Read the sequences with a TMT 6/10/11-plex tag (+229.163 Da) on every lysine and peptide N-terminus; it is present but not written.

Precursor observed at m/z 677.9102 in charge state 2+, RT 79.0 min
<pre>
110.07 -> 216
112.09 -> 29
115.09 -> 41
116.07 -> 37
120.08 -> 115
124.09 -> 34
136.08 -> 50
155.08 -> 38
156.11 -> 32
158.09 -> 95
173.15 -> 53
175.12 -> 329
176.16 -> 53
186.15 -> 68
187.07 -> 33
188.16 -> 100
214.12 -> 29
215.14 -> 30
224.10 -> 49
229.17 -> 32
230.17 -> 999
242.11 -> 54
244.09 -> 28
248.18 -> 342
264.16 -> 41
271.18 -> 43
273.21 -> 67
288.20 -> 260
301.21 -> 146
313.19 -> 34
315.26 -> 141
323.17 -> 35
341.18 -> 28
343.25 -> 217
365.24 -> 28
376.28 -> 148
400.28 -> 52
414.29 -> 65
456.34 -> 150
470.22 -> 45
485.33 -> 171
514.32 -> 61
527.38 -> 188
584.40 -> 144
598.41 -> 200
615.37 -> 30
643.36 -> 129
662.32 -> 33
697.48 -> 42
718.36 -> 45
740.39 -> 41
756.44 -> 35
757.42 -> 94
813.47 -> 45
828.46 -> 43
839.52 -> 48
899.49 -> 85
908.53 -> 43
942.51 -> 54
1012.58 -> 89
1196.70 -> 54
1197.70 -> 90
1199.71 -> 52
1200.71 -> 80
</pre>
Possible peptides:
- LLAAPGSVELR: firm
Mods: only the fixed ones | Formula: C58[13C]4H108N15[15N]O17 | Calculated mass: 1353.8183 Da | Share of listed intensity explained: 51% | Backbone bonds with an ion: 7 of 10
Peak labels: 175.12 y1, 288.20 y2, 757.42 y7, 828.46 y8, 899.49 y9, 1012.58 y10, 343.25 b1, 456.34 b2, 527.38 b3, 598.41 b4, 839.52 b7, 158.09 y1-NH3, 271.18 y2-NH3, 740.39 y7-NH3, 315.26 a1, 224.10 int PGS-H2O, 242.11 int PGS, 341.18 int PGSV, 470.22 int PGSVE, 112.09 imm. R-NH3, 230.17 cleaved tag
Likely co-fragmented peptide: AIAVLTSGGDAQGMNAAVR, 3+, precursor 677.69. Ions: 414.29 b2, 485.33 b3, 584.40 b4, 697.48 b5, 718.36 y7

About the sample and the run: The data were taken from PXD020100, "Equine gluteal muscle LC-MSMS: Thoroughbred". Sample: Equus caballus. Sample conditions: strain: Thoroughbred; material: gluteus medius muscle; mixed groups: 5 RER-susceptible and 5 control horses in one TMT11 multiplex. Proteins were subjected to digestion with trypsin. Instrument = Q Exactive HF.